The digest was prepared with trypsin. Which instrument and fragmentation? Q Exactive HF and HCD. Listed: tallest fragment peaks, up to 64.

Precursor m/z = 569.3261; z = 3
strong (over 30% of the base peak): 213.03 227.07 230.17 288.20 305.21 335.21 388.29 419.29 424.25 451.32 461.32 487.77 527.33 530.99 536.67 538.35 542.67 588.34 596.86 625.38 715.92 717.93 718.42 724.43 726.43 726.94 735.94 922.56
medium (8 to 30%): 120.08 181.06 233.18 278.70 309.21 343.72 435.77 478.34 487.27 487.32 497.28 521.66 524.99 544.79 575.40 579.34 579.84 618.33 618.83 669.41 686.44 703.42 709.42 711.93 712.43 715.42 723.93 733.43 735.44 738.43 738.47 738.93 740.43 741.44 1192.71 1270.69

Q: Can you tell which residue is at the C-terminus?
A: K = lysine.

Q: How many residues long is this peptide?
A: 9 amino acid residues.

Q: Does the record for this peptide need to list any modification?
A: Yes, the following: a TMTpro tag on the N-terminus, phosphorylation on S3 and a TMTpro tag on K9.

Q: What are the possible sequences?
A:
* [TMTpro]-RRS[Phospho]PSLSSK[TMTpro], probability 98%

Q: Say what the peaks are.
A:
ion	m/z
tag ion	305.21
b2^2+	309.21
b3-H3PO4^2+	343.72
b5-H3PO4^2+	435.77
y1	451.32
b1	461.32
parent-H3PO4^3+	536.67
y2	538.35
b8-H3PO4^2+	579.34
b8-H3PO4^2+ 13C	579.84
y3	625.38
b3-H3PO4	686.44
y4	738.47
y6	922.56